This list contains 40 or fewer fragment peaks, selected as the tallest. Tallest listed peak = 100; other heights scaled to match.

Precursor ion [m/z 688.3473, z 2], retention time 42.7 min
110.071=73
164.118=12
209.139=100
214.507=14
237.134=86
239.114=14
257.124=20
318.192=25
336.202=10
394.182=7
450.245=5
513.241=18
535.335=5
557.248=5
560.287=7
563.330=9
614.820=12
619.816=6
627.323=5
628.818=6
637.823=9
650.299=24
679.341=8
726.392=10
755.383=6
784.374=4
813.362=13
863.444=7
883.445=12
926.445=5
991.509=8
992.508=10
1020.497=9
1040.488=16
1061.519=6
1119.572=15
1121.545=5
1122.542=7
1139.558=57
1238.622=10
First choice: HVVNLYHGAQHT
Match confidence: confident, 99%
Also possible: none in contention
Chemical formula: C61H90N20O17
Precursor mass error: +0.6 ppm
Explained intensity: 86%
Cleavages seen: 10 of 11
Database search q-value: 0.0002
Neutral mass: 1374.680 Da
Residues the ladder does not order: G8-A9
Explained peaks: immonium H (110.071) | a2 (209.139) | b2 (237.134) | y2-H2O (239.114) | y2 (257.124) | b3-H2O (318.192) | b3 (336.202) | HGAQ internal (394.182) | b4 (450.245) | y5 (513.241) | a5 (535.335) | b10 2+ (560.287) | b5 (563.330) | y11 2+ (619.816) | b11 2+ (628.818) | y6 (650.299) | precursor-H2O 2+ (679.341) | b6 (726.392) | y7 (813.362) | b7 (863.444) | y8 (926.445) | b9 (991.509) | b9 iso1 (992.508) | y9 (1040.488) | b10 (1119.572) | y10-H2O (1121.545) | y10-H2O iso1 (1122.542) | y10 (1139.558) | y11 (1238.622)

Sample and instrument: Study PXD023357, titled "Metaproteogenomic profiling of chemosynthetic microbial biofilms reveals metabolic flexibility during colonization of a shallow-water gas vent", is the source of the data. Recorded for this sample: organism: microbial mat metagenome (Epsilon- and Gammaproteobacteria); material: filamentous microbial biofilm; setting: shallow-water marine gas vent, about 3 m depth; extract: total protein, Laemmli buffer and urea, in-gel trypsin digest; method: label-free nanoLC-MS/MS, C18, Q Exactive HF, data-dependent acquisition. The proteins underwent trypsin digestion.